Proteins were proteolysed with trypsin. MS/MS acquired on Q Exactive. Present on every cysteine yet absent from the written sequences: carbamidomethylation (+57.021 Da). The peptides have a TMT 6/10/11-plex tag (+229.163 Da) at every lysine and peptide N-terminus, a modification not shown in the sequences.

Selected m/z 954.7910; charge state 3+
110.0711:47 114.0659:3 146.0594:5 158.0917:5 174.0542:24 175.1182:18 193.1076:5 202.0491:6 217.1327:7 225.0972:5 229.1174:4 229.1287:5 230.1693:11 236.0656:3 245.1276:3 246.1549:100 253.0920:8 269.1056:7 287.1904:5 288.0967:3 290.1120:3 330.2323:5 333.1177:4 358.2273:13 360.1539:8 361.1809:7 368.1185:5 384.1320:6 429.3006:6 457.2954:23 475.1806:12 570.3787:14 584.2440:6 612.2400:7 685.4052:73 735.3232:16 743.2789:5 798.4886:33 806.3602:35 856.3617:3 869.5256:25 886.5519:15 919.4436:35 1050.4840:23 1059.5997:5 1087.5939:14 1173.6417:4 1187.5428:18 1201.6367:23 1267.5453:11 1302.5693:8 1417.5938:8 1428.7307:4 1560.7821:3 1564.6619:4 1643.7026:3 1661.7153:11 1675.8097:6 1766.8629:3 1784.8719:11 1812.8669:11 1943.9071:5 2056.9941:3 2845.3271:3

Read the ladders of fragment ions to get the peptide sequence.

The precursor, m/z 954.7910 with charge state 3+, has neutral mass 2861.351 Da.

The y-ion series, read from the C-terminus, with a start of 19.018 (water plus a proton):
y1 175.1182: +156.1004 = R
y2 246.1549: +71.0367 = A
y3 361.1809: +115.0260 = D
y ion 735.3232: +374.1423 = a stretch that the mass alone does not identify
y ion 806.3602: +71.0370 = A
y ion 919.4436: +113.0834 = L/I
y ion 1050.4840: +131.0404 = M
y ion 1187.5428: +137.0588 = H
y ion 1302.5693: +115.0265 = D
y ion 1417.5938: +115.0245 = D
y ion 1564.6619: +147.0681 = F
y ion 1661.7153: +97.0534 = P
Step from the last y ion to MH+: 1200.64 = a stretch that the mass alone does not identify

The b series goes from the N-terminus, and its starting value is a proton (1.007):
b1 287.1904: +286.1831 = G with the terminal +229.16
b2 358.2273: +71.0369 = A
b3 457.2954: +99.0681 = V
b4 570.3787: +113.0833 = L/I
b5 685.4052: +115.0265 = D
b6 798.4886: +113.0834 = L/I
b7 869.5256: +71.0370 = A
b ion 1087.5939: +218.0683 = a gap that may be A + M(+15.99), or M + S (this step gives no order)
b ion 1201.6367: +114.0428 = N
b ion 1560.7821: +359.1454 = a stretch that the mass alone does not identify
b ion 1675.8097: +115.0276 = D
b ion 1812.8669: +137.0572 = H
b ion 1943.9071: +131.0402 = M
b ion 2056.9941: +113.0870 = L/I

Reading, N- to C-terminus: GAVLDLA<gap 218.0683>NPFDDHMLA<gap 374.1423>DAR (unresolved stretches are given as masses). I and L are not distinguished.

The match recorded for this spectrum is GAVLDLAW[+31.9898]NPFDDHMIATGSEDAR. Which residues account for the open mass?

W[+31.9898] weighs 218.069, for the gap of 218.0683.
TGSE weighs 374.144, for the gap of 374.1423.
Peptide mass: 2861.349 Da (calculated).

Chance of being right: 0.90
Assignments:
y1	175.1182
y2	246.1549
y3	361.1809
y7	735.3232
y8	806.3602
y9	919.4436
y10	1050.4840
y11	1187.5428
y12	1302.5693
y13	1417.5938
y14	1564.6619
y15	1661.7153
b1	287.1904
b2	358.2273
b3	457.2954
b4	570.3787
b5	685.4052
b6	798.4886
b7	869.5256
b8	1087.5939
b9	1201.6367
b12	1560.7821
b13	1675.8097
b14	1812.8669
b15	1943.9071
b16	2056.9941
y1-17	158.0917
y2-17	229.1287
y15-18	1643.7026
b11-17	1428.7307
a2	330.2323
a3	429.3006
a8	1059.5997
a9	1173.6417
a14	1784.8719
int. PF-28	217.1327
int. DH-28	225.0972
int. LD	229.1174
int. PF	245.1276
int. DH	253.0920
int. HM	269.1056
int. AW[+31.9898]	290.1120
int. W[+31.9898]N	333.1177
int. PFD	360.1539
int. DDH	368.1185
int. DHM	384.1320
int. PFDD	475.1806
int. PFDDH	612.2400
int. PFDDHM	743.2789
Imm-H	110.0711
whole tag	230.1693